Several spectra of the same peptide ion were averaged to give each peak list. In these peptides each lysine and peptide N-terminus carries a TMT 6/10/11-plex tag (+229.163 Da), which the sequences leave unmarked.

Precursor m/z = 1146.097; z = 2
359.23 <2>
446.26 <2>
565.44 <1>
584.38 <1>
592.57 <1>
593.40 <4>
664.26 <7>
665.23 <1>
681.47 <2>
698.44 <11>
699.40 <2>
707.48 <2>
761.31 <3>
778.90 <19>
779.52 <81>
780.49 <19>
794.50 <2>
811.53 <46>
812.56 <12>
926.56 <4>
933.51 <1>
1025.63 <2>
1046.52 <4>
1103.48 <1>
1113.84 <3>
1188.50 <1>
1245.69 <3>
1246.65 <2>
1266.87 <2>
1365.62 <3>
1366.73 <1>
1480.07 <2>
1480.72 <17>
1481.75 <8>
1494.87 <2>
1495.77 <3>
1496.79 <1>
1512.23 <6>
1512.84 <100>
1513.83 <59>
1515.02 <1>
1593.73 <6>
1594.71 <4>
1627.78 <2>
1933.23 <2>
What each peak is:
ion	m/z
y6	698.44
y7 +I	811.53
y8 +D	926.56
y11 +GYV	1245.69
y14 +PGL	1512.84
b1 +E	359.23
b2 +S	446.26
b3 +F	593.40
b4 +A	664.26
b5 +D	779.52
b7 +PG	933.51
b8 +L	1046.52
b11 +GYV	1365.62
b12 +D	1480.72
b13 +I	1593.73
y5-NH3	584.38
y7-NH3	794.50
y14-H2O	1494.87
y14-NH3	1495.77
b5-H2O	761.31
b4 iso1	665.23
y6 iso1	699.40
b5 iso1	780.49
y7 iso1	812.56
y11 iso1	1246.65
b11 iso1	1366.73
b12 iso1	1481.75
y14-NH3 iso1	1496.79
y14 iso1	1513.83
b13 iso1	1594.71
Proposed peptide: ESFADPGLGYVDIPNAQIR
Reliability: high, 99%
Mods: only the fixed ones | Formula: C100[13C]4H160N25[15N]O32 | Monoisotopic mass: 2290.1797 Da | Backbone bonds with an ion: 10 of 18

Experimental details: Sample from Zea mays. Peptides were fragmented with CID. Fragment m/z values are accurate only to about 0.5.